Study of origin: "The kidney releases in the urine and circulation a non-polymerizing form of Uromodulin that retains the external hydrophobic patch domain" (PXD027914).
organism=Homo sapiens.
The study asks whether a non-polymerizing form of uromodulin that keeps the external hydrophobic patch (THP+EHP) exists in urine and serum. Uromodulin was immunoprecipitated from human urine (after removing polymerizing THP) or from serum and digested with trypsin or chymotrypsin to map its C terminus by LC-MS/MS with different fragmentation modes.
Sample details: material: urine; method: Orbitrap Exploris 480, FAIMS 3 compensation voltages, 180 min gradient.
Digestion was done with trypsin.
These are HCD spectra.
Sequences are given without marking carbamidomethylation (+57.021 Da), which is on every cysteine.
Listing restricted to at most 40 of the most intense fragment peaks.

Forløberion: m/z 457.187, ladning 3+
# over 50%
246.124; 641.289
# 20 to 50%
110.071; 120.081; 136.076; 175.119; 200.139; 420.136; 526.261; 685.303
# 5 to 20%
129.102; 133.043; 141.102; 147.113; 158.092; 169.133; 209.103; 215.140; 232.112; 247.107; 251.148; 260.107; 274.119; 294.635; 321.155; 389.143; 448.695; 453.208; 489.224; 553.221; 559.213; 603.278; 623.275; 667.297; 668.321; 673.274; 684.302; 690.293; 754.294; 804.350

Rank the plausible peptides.
- CVCPVSNAM[+15.9949]CR (prob. 99%)

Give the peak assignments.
[(133.043, "a1"), (158.092, "y1-NH3"), (175.119, "y1"), (232.112, "a2"), (260.107, "b2"), (420.136, "b3"), (489.224, "y4-CH4SO"), (553.221, "y4"), (690.293, "y6-CH4SO"), (754.294, "y6")]

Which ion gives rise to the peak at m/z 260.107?
The ion observed at m/z 260.107 is b2. It represents the first 2 residues (CV), charge 1+.

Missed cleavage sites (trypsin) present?
No missed cleavages.

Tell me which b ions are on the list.
b2 and b3.